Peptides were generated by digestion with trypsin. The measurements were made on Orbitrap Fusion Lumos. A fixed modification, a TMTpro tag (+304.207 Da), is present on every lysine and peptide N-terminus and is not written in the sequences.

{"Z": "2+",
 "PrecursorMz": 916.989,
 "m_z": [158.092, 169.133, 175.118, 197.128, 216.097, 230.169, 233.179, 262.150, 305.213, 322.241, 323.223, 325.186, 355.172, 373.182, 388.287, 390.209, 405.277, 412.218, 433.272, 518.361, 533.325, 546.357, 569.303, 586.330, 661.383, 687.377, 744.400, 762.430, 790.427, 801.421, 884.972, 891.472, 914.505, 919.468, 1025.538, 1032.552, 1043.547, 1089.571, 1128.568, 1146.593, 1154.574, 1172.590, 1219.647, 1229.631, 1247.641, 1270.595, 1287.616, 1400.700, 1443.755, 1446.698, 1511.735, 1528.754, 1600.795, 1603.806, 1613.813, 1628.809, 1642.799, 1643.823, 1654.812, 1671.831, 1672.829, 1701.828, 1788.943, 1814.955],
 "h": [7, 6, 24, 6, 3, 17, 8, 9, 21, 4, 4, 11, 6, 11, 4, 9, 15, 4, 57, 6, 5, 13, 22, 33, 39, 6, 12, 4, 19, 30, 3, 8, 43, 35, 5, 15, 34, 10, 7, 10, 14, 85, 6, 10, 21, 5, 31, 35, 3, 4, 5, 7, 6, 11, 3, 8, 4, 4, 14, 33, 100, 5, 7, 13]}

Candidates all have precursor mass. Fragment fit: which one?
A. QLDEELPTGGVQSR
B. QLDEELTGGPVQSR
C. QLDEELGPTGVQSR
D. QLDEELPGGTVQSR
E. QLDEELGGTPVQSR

E, which is QLDEELGGTPVQSR.

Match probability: 99%
Peak identities:
1172.59 y11
433.27 b1
914.51 y9
661.38 b3
1400.70 y13
919.47 b5
1043.55 y10
586.33 y5
1287.62 y12
801.42 y8
175.12 y1
569.30 y5-17
1247.64 b9
305.21 intact tag
790.43 b4
405.28 a1
1032.55 b6
1154.57 y11-18
546.36 b2
744.40 y7
373.18 y3-17
325.19 int PVQ
1146.59 b8
1229.63 b9-18
1089.57 b7
262.15 y2
390.21 y3
891.47 a5
158.09 y1-17
169.13 int PV-28
197.13 int PV
687.38 y6
518.36 a2
1219.65 a9
1025.54 y10-18
1270.60 y12-17
412.22 int PVQS
762.43 a4
1443.76 b11
216.10 int QS